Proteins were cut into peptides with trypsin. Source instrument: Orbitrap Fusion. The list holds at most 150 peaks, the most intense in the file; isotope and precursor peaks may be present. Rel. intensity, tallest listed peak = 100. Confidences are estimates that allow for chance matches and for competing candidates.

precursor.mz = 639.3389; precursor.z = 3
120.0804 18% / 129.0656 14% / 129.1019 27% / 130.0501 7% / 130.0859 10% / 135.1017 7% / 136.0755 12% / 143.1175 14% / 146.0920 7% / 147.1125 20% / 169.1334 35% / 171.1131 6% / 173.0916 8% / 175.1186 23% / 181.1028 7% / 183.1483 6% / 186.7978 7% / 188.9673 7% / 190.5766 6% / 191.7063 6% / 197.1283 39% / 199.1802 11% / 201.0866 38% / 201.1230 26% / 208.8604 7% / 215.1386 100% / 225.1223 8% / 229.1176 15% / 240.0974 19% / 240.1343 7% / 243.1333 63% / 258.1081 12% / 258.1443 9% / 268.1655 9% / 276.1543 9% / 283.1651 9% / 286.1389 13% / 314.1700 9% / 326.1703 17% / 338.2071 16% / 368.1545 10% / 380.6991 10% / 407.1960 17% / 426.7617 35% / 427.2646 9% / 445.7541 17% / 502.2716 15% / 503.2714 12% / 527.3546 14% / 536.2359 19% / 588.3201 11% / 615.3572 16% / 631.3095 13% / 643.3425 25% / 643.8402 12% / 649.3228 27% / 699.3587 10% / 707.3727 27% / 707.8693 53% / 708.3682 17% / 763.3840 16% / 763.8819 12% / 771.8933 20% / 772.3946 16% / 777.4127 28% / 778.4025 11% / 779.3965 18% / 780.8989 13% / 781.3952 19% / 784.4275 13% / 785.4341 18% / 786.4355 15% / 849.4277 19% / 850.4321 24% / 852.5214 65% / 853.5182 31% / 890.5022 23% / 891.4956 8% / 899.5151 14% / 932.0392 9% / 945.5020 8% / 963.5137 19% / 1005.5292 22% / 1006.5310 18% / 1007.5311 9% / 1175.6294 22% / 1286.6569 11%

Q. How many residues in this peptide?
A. The peptide has 16 residues.

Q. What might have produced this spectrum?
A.
- ELLEQQGIDIKLEMEK (very strong)

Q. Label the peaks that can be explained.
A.
129.1019,y(1)-H2O
130.0859,y(1)-NH3
143.1175,internal GI-CO
147.1125,y(1)
171.1131,internal GI
201.1230,internal ID-CO
215.1386,a(2)
225.1223,b(2)-H2O
229.1176,internal ID
240.0974,internal EQ-H2O
243.1333,b(2)
258.1081,internal EQ
258.1443,y(2)-H2O
276.1543,y(2)
286.1389,internal GID
338.2071,b(3)-H2O
380.6991,y(6)-NH3^2+
407.1960,y(3)
445.7541,y(7)^2+
502.2716,internal KLEM
536.2359,y(4)
588.3201,y(10)^2+
631.3095,y(5)-H2O
643.3425,y(11)-H2O^2+
643.8402,y(11)-H2O^2+ isotope
649.3228,y(5)
707.3727,y(12)-H2O^2+
707.8693,y(12)-NH3^2+
708.3682,y(12)-NH3^2+ isotope
771.8933,y(13)-H2O^2+
772.3946,y(13)-H2O^2+ isotope
777.4127,y(6)
780.8989,y(13)^2+
781.3952,y(13)^2+ isotope
890.5022,y(7)
1005.5292,y(8)
1006.5310,y(8) isotope
1007.5311,y(8) 2nd isotope
1175.6294,y(10)
1286.6569,y(11)-NH3

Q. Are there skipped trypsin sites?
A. 1 in total, after K11.

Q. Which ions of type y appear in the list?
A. y1, y2, y3, y4, y5, y6, y7, y8, y10 and y13.

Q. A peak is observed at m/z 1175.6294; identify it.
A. m/z 1175.6294 is labelled y(10), which refers to the last 10 residues (GIDIKLEMEK), charge 1+.